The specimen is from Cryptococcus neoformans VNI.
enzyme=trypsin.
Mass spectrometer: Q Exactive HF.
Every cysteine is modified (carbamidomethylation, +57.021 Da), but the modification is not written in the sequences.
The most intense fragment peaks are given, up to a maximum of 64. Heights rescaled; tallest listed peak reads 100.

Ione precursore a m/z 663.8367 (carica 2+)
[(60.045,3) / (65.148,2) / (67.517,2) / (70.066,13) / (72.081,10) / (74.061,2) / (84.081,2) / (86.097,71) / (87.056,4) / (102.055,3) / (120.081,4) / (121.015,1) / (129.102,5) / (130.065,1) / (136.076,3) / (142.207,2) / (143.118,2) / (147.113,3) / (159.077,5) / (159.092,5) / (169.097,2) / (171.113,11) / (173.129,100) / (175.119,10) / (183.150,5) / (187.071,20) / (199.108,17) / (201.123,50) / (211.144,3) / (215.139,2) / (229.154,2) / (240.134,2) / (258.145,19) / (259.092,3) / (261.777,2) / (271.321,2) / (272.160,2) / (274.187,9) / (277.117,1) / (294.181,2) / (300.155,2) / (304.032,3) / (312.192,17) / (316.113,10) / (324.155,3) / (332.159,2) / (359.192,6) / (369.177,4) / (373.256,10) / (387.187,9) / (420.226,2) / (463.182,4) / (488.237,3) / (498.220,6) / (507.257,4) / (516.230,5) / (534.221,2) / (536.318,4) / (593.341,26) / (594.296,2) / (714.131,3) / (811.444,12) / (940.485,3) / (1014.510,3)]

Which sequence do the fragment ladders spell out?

The precursor appears at m/z 663.8367 with charge 2+; its neutral mass is 1325.659 Da.

In the y series, reading runs from the C-terminus and begins at water plus a proton (19.018):
y1 175.119: +156.101 = R
y2 274.187: +99.068 = V
y3 373.256: +99.069 = V
y4 536.318: +163.062 = Y
y5 593.341: +57.023 = G
y7 811.444: +218.103 = possibly A + F
y8 940.485: +129.041 = E
Remainder from the last y ion to MH+: 386.18 = an open gap

b series from the N-terminal end, starting value H+ (1.007):
b2 201.123: +200.116 = possibly L/I + S, or T + V
b3 258.145: +57.022 = G
b4 387.187: +129.042 = E
b5 516.230: +129.043 = E

Partial sequence: <200.116>GEE<218.103>GYVVR.

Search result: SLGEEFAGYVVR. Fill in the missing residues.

SL weighs 200.116, for the gap of 200.116.
FA weighs 218.106, for the gap of 218.103.
Calculated mass 1325.662 Da; observed 1325.659 Da.

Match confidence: very strong
Annotated peaks:
- a1, 60.045
- imm. V, 72.081
- imm. L/I, 86.097
- imm. E, 102.055
- imm. F, 120.081
- imm. Y, 136.076
- int. LG-CO, 143.118
- int. GE-CO, 159.077
- int. LG, 171.113
- a2, 173.129
- y1, 175.119
- int. GE, 187.071
- b2, 201.123
- b3-H2O, 240.134
- b3, 258.145
- int. EE, 259.092
- y2, 274.187
- int. EF, 277.117
- int. LGE, 300.155
- int. GEE, 316.113
- a4, 359.192
- b4-H2O, 369.177
- y3, 373.256
- b4, 387.187
- int. GEEF, 463.182
- a5, 488.237
- b5-H2O, 498.220
- b5, 516.230
- y4, 536.318
- y5, 593.341
- y7, 811.444
- y8, 940.485